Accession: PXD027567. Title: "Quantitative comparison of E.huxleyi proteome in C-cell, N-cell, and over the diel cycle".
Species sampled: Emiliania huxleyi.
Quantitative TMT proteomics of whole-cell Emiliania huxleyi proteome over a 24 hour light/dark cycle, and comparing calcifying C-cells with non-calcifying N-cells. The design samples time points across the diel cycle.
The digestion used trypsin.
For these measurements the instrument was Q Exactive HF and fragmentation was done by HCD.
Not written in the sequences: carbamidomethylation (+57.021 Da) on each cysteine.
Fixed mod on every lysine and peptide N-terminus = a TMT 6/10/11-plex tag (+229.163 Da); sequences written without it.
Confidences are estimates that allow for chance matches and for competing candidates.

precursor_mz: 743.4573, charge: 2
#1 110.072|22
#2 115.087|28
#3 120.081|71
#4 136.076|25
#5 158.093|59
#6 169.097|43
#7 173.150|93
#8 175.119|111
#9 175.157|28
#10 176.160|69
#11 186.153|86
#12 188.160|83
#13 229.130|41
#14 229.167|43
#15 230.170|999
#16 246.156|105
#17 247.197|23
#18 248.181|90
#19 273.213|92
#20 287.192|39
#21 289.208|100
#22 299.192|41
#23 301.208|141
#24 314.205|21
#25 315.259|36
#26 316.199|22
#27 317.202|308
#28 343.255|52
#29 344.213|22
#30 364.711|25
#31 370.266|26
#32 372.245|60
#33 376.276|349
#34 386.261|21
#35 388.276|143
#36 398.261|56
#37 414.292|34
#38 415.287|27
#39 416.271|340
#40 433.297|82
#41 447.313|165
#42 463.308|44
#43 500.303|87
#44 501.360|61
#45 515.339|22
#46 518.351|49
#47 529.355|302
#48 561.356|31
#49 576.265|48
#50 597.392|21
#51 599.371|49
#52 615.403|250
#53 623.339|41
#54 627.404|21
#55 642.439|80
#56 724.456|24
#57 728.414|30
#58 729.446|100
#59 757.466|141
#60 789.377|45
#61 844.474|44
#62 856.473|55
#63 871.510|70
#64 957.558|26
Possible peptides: {"SVLIDNPAAK": 0.99}
Mods: only the fixed ones
Monoisotopic mass: 1484.8968 Da
Mass error: +2.2 ppm
Explained intensity: 62%
Bonds covered: 9 of 9
Order not fixed by the main ion series: none
Assigned peaks: 169.097 (PA internal), 230.170 (intact tag), 289.208 (a1), 317.202 (b1), 376.276 (y1), 388.276 (a2), 398.261 (b2-H2O), 416.271 (b2), 447.313 (y2), 501.360 (a3), 518.351 (y3), 529.355 (b3), 597.392 (y4-H2O), 615.403 (y4), 642.439 (b4), 729.446 (y5), 757.466 (b5), 844.474 (y6), 871.510 (b6), 957.558 (y7)